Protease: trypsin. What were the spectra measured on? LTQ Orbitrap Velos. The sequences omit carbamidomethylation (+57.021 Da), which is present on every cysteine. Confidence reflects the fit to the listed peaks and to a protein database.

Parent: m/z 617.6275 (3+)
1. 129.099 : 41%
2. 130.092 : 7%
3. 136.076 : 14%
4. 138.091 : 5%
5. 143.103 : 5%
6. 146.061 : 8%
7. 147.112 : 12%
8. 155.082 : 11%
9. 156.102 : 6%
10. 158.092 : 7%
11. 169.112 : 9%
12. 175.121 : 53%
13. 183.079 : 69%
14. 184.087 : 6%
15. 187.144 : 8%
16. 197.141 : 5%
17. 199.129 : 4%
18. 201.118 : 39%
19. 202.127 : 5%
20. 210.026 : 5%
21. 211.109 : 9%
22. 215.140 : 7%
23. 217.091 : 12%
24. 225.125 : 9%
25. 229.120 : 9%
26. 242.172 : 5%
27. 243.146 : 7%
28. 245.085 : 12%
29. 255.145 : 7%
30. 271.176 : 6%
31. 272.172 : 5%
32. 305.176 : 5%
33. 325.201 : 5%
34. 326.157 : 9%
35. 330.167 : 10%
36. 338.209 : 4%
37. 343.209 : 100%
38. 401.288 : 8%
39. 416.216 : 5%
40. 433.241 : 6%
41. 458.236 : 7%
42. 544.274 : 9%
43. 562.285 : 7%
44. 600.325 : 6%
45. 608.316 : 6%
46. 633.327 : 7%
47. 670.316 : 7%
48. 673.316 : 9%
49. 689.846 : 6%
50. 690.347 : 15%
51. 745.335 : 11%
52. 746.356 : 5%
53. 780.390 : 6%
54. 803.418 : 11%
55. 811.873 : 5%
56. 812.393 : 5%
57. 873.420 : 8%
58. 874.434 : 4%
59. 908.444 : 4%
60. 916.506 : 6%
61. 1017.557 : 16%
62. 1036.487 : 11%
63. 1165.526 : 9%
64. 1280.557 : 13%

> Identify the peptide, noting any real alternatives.
* EVDEYKNFRPDDPAR	99%

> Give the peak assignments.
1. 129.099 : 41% ?
2. 130.092 : 7% ?
3. 136.076 : 14% imm(Y)
4. 138.091 : 5% ?
5. 143.103 : 5% ?
6. 146.061 : 8% ?
7. 147.112 : 12% ?
8. 155.082 : 11% ?
9. 156.102 : 6% ?
10. 158.092 : 7% y1-NH3+
11. 169.112 : 9% ?
12. 175.121 : 53% y1+
13. 183.079 : 69% ?
14. 184.087 : 6% ?
15. 187.144 : 8% ?
16. 197.141 : 5% ?
17. 199.129 : 4% ?
18. 201.118 : 39% ?
19. 202.127 : 5% ?
20. 210.026 : 5% ?
21. 211.109 : 9% b2-H2O+
22. 215.140 : 7% ?
23. 217.091 : 12% ?
24. 225.125 : 9% ?
25. 229.120 : 9% b2+
26. 242.172 : 5% ?
27. 243.146 : 7% ?
28. 245.085 : 12% ?
29. 255.145 : 7% ?
30. 271.176 : 6% ?
31. 272.172 : 5% ?
32. 305.176 : 5% ?
33. 325.201 : 5% y3-H2O+
34. 326.157 : 9% ?
35. 330.167 : 10% ?
36. 338.209 : 4% ?
37. 343.209 : 100% y3+
38. 401.288 : 8% ?
39. 416.216 : 5% ?
40. 433.241 : 6% ?
41. 458.236 : 7% y4+
42. 544.274 : 9% y9++
43. 562.285 : 7% ?
44. 600.325 : 6% ?
45. 608.316 : 6% y10++
46. 633.327 : 7% ?
47. 670.316 : 7% y6+
48. 673.316 : 9% ?
49. 689.846 : 6% y11++
50. 690.347 : 15% ?
51. 745.335 : 11% ?
52. 746.356 : 5% ?
53. 780.390 : 6% ?
54. 803.418 : 11% ?
55. 811.873 : 5% y13++
56. 812.393 : 5% ?
57. 873.420 : 8% ?
58. 874.434 : 4% ?
59. 908.444 : 4% ?
60. 916.506 : 6% ?
61. 1017.557 : 16% ?
62. 1036.487 : 11% ?
63. 1165.526 : 9% ?
64. 1280.557 : 13% ?

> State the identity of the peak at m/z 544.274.
m/z 544.274 is y9++: the last 9 residues (NFRPDDPAR), charge 2+.

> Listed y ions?
y1, y3, y4, y6, y9, y10, y11 and y13.